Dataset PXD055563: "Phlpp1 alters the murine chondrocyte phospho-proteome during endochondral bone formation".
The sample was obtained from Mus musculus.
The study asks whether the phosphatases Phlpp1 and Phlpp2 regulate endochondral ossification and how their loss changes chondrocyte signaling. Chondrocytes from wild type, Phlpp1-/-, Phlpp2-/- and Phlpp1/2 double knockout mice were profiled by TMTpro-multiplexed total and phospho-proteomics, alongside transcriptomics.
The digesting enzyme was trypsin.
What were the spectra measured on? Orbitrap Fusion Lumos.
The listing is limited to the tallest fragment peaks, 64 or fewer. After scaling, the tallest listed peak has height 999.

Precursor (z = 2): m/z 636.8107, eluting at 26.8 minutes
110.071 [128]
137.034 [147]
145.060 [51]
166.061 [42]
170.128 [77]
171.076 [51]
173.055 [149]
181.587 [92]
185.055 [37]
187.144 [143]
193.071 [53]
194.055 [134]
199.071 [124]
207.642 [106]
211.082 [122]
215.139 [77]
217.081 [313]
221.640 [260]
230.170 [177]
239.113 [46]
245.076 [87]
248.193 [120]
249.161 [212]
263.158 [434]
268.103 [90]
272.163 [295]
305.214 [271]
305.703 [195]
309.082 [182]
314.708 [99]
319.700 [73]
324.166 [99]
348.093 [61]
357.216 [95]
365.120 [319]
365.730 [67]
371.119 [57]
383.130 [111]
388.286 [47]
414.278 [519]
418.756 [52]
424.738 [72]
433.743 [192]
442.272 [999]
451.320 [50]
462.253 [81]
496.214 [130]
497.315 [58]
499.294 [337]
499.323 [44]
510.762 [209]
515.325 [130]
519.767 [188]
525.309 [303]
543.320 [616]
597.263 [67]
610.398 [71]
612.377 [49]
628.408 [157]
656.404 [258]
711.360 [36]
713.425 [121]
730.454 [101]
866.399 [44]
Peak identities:
442.272,b1+
543.320,b2+
656.404,b3+
713.425,b4+
357.216,b4++
433.743,b5++
462.253,b6++
519.767,b7++
217.081,y2-H2O+
525.309,b2-H2O+
424.738,b5-H2O++
510.762,b7-H2O++
414.278,a1+
515.325,a2+
628.408,a3+
145.060,int GD-CO
173.055,int GD
187.144,int TL-CO
211.082,int GH(ox)
215.139,int TL
245.076,int DE
268.103,int GH(ox)G
324.166,int LGH(ox)
383.130,int GH(ox)GD
110.071,immonium H
305.214,tag ion
Best match: (tmtpro)-HTLGH(ox)GDES, 90%
Calculated monoisotopic mass: 1271.6067 Da | Error: +0.1 ppm | Cleavages seen: 7 of 8 | Source protein: Ferritin heavy chain (Fth1, P09528) | Protein positions: 174-182 | Species: Mus musculus | Order taken from the database: E8-S9